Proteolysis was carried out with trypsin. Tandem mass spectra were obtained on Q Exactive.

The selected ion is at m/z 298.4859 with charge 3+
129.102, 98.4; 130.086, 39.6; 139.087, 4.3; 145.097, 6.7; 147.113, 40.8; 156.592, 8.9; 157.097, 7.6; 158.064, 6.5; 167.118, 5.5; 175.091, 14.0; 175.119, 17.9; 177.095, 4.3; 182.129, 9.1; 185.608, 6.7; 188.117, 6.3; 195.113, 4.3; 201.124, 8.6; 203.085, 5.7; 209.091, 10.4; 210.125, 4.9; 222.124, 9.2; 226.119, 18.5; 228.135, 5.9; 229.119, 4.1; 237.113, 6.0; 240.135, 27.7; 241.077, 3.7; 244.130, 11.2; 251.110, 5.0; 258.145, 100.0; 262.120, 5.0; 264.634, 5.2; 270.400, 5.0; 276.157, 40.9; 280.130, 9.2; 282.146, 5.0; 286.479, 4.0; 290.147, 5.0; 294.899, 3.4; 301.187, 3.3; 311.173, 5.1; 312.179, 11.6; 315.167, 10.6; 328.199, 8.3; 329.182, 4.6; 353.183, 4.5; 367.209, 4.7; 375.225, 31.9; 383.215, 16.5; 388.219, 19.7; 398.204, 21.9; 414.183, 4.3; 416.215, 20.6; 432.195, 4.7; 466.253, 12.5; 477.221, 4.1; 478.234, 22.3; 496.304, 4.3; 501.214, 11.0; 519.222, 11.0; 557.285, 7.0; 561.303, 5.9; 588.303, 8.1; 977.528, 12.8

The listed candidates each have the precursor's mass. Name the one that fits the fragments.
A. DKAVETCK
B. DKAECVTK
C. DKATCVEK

Candidate C: DKATCVEK. Counting the matched b and y ions gives 4 for A, 4 for B and 10 for C.

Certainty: 99%
Annotation: 129.102 = y1-H2O+, 130.086 = y1-NH3+, 147.113 = y1+, 175.091 = internal CV-CO, 188.117 = y3++, 201.124 = internal VE-CO, 203.085 = internal CV, 226.119 = b2-H2O+, 229.119 = internal VE, 244.130 = b2+, 251.110 = b5-H2O++, 258.145 = y2-H2O+, 276.157 = y2+, 290.147 = y5++, 301.187 = internal KAT, 315.167 = b3+, 375.225 = y3+, 388.219 = a4+, 398.204 = b4-H2O+, 416.215 = b4+, 478.234 = y4+, 501.214 = b5-H2O+, 519.222 = b5+